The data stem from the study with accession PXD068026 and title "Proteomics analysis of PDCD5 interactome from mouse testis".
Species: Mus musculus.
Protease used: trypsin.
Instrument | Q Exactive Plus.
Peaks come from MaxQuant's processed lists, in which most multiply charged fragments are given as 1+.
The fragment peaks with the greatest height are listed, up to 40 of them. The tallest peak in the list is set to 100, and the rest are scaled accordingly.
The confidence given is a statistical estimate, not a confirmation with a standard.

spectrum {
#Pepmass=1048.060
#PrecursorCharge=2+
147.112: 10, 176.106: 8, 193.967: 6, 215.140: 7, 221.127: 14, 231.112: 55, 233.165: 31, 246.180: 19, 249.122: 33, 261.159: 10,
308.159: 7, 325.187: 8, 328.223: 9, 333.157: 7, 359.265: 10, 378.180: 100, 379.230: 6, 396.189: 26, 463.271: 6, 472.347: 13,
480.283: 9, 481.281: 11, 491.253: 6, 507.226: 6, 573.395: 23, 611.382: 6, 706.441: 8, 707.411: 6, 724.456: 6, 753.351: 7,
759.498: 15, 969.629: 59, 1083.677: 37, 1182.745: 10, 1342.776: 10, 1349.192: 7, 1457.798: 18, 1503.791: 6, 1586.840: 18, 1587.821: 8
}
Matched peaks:
m/z 147.112: y1
m/z 246.180: y2
m/z 359.265: y3
m/z 472.347: y4
m/z 573.395: y5
m/z 759.498: y7
m/z 969.629: y9
m/z 1083.677: y10
m/z 1182.745: y11
m/z 1342.776: y12
m/z 1457.798: y13
m/z 1586.840: y14
m/z 249.122: b2
m/z 396.189: b3
m/z 753.351: b6
m/z 231.112: b2-18
m/z 378.180: b3-18
m/z 221.127: a2
m/z 215.140: int(TL)
m/z 233.165: int(FI-28)
m/z 261.159: int(FI)
m/z 325.187: int(NPL)
m/z 328.223: int(TLL)
Sequence: FTFIEDC[Carbamidomethyl]VNPLSVTLLVK
Assignment confidence: almost certain
Monoisotopic mass: 2094.1071 Da; Matched intensity: 82%; Organism: Mus musculus